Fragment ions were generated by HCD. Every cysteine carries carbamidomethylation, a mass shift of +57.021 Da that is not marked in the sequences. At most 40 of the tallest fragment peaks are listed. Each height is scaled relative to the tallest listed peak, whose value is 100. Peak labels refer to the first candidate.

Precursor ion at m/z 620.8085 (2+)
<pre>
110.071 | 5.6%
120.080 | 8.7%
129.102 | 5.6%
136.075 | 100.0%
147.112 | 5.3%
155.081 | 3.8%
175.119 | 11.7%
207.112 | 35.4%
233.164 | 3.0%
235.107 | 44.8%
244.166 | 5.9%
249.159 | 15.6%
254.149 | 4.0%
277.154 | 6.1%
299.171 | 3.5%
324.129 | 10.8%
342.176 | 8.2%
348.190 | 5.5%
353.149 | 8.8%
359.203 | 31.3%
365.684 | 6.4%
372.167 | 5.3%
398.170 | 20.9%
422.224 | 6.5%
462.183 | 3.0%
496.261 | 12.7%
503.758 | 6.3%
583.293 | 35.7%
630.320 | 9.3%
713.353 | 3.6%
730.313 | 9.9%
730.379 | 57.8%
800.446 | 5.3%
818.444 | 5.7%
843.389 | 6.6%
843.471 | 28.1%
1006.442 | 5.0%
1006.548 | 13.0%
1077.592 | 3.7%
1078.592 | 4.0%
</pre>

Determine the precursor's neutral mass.
1239.602 Da, i.e. (m/z − 1.00728) × 2.

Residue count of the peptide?
Length: 10 residues.

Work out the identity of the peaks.
175.119 y1 +R | 359.203 y3 +PS | 496.261 y4 +H | 583.293 y5 +S | 365.684 y6 2+ +F | 422.224 y7 2+ +L | 503.758 y8 2+ +Y | 235.107 b2 +YA | 398.170 b3 +Y | 342.176 y3-NH3 | 207.112 a2 | 249.159 int(YL-CO) | 277.154 int(YL) | 348.190 int(AYL) | 372.167 int(FSH) | 110.071 H immonium | 120.080 F immonium | 136.075 Y immonium

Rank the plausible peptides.
YAYLFSHPSR (99%)

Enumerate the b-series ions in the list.
b2 and b3.